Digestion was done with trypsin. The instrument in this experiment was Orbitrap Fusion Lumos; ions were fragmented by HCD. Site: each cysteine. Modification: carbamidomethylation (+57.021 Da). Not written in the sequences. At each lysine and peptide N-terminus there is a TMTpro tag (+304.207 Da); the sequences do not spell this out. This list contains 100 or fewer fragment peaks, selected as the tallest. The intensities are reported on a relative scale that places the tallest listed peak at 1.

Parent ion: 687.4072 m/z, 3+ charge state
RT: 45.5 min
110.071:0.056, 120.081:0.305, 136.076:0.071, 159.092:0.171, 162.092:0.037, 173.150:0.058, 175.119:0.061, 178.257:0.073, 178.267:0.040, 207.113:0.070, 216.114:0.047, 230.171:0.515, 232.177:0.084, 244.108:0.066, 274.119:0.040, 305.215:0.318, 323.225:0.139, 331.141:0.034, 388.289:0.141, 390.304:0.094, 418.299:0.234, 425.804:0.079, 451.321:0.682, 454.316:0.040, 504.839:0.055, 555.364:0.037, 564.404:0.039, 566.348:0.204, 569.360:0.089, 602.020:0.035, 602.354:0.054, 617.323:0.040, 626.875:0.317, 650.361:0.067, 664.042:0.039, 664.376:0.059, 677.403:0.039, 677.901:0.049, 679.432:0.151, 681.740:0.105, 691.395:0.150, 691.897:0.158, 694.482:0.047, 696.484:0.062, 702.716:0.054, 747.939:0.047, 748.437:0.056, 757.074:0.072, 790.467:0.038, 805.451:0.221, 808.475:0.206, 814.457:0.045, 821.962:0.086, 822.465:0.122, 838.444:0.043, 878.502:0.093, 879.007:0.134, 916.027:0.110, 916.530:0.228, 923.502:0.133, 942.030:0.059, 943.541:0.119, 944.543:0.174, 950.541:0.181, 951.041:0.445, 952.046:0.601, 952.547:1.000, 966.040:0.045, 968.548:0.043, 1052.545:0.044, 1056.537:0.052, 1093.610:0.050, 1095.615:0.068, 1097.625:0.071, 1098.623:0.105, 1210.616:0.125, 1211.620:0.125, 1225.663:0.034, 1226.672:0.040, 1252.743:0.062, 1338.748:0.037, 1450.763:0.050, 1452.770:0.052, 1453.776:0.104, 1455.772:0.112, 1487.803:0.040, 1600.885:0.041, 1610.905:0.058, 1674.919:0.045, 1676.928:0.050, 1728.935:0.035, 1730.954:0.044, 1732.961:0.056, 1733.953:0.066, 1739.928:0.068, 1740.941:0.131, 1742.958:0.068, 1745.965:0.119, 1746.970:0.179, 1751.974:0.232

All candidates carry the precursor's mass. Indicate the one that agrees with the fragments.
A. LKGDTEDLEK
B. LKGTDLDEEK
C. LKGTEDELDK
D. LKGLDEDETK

Final answer: C, LKGTEDELDK.

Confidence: secure, 99%
Interpreted peaks:
cleaved tag: 305.215
a1: 390.304
b1: 418.299
b2²⁺: 425.804
y1: 451.321
b3²⁺: 454.316
b4²⁺: 504.839
y2: 566.348
b5²⁺: 569.360
b6²⁺: 626.875
y3: 679.432
b7²⁺: 691.395
b7²⁺ iso1: 691.897
b8²⁺: 747.939
b8²⁺ iso1: 748.437
y4-H2O: 790.467
b9²⁺: 805.451
y4: 808.475
y9²⁺: 821.962
y9²⁺ iso1: 822.465
y5: 923.502
y6: 1052.545
y8: 1210.616
y8 iso1: 1211.620
b6: 1252.743